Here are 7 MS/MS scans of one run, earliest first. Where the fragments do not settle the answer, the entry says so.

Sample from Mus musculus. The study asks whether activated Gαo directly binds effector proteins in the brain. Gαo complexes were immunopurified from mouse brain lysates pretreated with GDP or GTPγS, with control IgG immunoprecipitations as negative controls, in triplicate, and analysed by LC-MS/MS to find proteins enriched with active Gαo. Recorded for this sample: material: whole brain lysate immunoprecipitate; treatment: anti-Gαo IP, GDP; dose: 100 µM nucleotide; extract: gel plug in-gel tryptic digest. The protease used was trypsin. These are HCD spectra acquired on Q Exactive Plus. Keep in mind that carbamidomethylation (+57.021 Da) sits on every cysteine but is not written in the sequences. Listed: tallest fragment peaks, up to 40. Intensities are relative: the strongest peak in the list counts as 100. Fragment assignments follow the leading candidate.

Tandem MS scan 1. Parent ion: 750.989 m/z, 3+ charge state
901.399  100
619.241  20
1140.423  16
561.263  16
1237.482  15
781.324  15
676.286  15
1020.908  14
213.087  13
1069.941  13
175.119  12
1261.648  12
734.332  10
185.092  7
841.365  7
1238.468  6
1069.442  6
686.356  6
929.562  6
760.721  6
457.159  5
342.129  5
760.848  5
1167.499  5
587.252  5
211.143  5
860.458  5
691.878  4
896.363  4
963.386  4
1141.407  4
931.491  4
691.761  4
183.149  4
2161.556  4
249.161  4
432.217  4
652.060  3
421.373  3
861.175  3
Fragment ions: y1 175.119; y3 432.217; y4 561.263; y5 676.286; y7 901.399; y14^2 841.365; y16^2 963.386; y17^2 1020.908; y18^2 1069.442; b2 211.143; a2 183.149; int. PD-CO 185.092; int. PD 213.087; int. PDE 342.129; int. PDEN(+0.98) 457.159; y18^2 iso1 1069.941
First choice: IPDEN(+0.98)GHDRAEDPQDEQER (fairly high, 95%)
Theoretical neutral mass: 2249.9421 Da; Precursor neutral mass: 2249.945 Da

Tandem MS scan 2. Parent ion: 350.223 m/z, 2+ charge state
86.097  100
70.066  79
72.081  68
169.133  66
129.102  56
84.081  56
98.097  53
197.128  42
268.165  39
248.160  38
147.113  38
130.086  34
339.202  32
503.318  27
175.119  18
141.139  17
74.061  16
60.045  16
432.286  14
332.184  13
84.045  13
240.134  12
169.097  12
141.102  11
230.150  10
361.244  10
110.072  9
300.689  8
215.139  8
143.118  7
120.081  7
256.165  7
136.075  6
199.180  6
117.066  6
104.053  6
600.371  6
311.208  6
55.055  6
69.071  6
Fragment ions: no ion series assigned
First choice: not identified
Precursor neutral mass: 698.431 Da

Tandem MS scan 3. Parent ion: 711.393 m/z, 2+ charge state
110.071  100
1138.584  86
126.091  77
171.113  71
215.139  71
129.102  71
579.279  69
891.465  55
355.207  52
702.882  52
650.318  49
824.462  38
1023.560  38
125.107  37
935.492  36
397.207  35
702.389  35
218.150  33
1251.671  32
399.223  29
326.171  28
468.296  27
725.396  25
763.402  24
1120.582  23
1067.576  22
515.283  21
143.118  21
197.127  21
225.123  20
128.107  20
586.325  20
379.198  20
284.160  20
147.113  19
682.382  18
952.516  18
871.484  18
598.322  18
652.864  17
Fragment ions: y1 147.113; y2 218.150; y3 355.207; y4 468.296; y6 725.396; y7 824.462; y8 952.516; y9 1023.560; y10 1138.584; y11 1251.671; b1 171.113; b3 399.223; b5 598.322; b9 1067.576; y1-H2O 129.102; y8-NH3 935.492; y10-H2O 1120.582; a1 143.118; precursor-H2O^2 702.389; precursor-NH3^2 702.882; imm(H) 110.071
First choice: (+42.01)-KLDAQVQELHAK (fairly high, 90%)
Theoretical neutral mass: 1420.7674 Da; Precursor neutral mass: 1420.771 Da

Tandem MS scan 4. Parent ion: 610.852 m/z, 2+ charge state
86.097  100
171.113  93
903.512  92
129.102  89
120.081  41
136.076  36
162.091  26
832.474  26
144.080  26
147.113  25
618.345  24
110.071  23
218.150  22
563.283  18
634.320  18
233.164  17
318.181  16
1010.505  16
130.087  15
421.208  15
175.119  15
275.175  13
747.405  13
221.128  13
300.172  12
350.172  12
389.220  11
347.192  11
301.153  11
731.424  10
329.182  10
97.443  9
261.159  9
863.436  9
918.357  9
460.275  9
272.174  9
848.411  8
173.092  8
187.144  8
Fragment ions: y1 147.113; y2 218.150; y3 347.192; y4 460.275; y6 618.345; y7 731.424; y8 832.474; y9 903.512; b2 318.181; b3 389.220; y1-H2O 129.102; y1-NH3 130.087; y3-H2O 329.182; b2-H2O 300.172; b2-NH3 301.153; a1 162.091; int. AT 173.092; imm(L/I) 86.097; imm(F) 120.081
First choice: (+42.01)-FKATISALEAK (fairly high, 85%)
Theoretical neutral mass: 1219.6812 Da; Precursor neutral mass: 1219.689 Da

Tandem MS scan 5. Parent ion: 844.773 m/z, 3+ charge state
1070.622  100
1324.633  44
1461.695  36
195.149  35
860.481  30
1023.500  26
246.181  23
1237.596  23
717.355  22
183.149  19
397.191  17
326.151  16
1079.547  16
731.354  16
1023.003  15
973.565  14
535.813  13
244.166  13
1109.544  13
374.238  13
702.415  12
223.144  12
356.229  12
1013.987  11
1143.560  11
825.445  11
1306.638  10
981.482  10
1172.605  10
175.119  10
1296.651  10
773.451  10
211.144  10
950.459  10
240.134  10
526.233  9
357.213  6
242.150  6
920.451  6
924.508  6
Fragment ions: y2 246.181; y3 374.238; y4^2 244.166; y6 702.415; y7 773.451; y8 860.481; y9 973.565; y10 1070.622; y10^2 535.813; b19^2 1023.500; y3-H2O 356.229; y3-NH3 357.213; b18-H2O^2 950.459
First choice: ALCAE(-18.01)ADRLQQSHPLSASQIQVK (very low, 10%) / ALCAEAD(-18.01)RLQQSHPLSASQIQVK (very low, 10%) / ALCAEADRLQQS(-18.01)HPLSASQIQVK (very low, 10%)
The doubt is over which residue is modified.
Precursor neutral mass: 2531.297 Da

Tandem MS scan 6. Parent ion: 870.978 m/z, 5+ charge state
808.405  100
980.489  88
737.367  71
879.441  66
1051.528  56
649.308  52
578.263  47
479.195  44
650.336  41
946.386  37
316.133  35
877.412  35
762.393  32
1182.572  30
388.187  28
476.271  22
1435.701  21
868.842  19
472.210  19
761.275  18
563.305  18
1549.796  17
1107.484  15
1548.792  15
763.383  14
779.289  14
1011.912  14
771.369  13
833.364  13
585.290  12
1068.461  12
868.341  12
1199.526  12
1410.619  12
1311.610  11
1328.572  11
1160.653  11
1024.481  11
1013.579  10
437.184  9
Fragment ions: y3 472.210; y4 585.290; y5 771.369; y7 1068.461; y12^2 868.341; y14^2 946.386; y15^2 1011.912; b7 779.289; b19^2 1107.484; b7-H2O 761.275; y12^2 iso1 868.842
First choice: DSDSCTIPPKHEPLTIFCDLMGVDYEEMCHWLCHR isolated at M+2 (fairly high, 90%)
Theoretical neutral mass: 4347.8614 Da; Precursor neutral mass: 4349.854 Da (M+2 peak)

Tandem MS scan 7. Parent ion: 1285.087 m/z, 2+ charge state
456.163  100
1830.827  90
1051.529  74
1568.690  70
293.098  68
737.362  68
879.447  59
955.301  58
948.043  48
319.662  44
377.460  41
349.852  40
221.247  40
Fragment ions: y5 737.362; b17 1830.827
First choice: NSPGCQVASNPRQAAYEMRM(+15.99)QR isolated at M+2 (very low, 15%) / NSPGCQVASNPRQAAYEM(+15.99)RMQR isolated at M+2 (very low, 10%) / NSP(+15.99)GCQVASNPRQAAYEMRMQR isolated at M+2 (very low, 10%)
The doubt is over which residue is modified.
Precursor neutral mass: 2568.159 Da (M+2 peak)